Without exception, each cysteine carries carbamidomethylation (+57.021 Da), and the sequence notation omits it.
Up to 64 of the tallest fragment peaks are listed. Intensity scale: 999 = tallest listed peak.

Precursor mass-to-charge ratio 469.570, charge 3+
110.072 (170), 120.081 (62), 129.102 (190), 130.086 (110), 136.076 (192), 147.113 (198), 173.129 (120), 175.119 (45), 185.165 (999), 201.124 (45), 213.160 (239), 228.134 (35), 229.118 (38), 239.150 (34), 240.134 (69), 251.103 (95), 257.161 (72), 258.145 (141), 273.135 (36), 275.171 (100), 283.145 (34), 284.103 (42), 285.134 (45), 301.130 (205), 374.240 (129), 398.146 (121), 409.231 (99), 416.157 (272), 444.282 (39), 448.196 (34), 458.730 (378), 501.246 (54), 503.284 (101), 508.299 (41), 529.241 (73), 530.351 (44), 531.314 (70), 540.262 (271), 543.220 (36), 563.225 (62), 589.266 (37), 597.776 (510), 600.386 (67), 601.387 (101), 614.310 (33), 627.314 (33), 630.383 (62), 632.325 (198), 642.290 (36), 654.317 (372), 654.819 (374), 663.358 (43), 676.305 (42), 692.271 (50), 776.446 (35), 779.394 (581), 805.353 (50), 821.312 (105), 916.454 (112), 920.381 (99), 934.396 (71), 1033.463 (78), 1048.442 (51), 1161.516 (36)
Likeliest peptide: VLDYHFEEVQK
Match probability: 99%
PTMs: none | Protein: Copine-2 (CPNE2, Q96FN4) | Organism: Homo sapiens | Measured neutral mass: 1405.688 Da | Order taken from the database: none
Assignments: 110.072: immonium H; 120.081: immonium F; 129.102: y1-H2O; 130.086: y1-NH3; 136.076: immonium Y; 147.113: y1; 185.165: a2; 201.124: int(LD-CO); 213.160: b2; 228.134: int(VQ); 229.118: int(LD); 257.161: y2-H2O; 258.145: y2-NH3; 273.135: int(YH-CO); 275.171: y2; 285.134: int(HF); 301.130: int(YH); 374.240: y3; 416.157: int(DYH); 448.196: int(YHF); 458.730: y7^2+; 503.284: y4; 529.241: int(LDYH); 540.262: y8^2+; 543.220: int(HFEE); 563.225: int(DYHF); 589.266: y9-NH3^2+; 597.776: y9^2+; 614.310: y5-H2O; 632.325: y5; 654.317: y10^2+; 654.819: y10^2+ M+1; 779.394: y6; 916.454: y7; 1033.463: b8

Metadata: Biological source: Homo sapiens. Fragmentation used: HCD.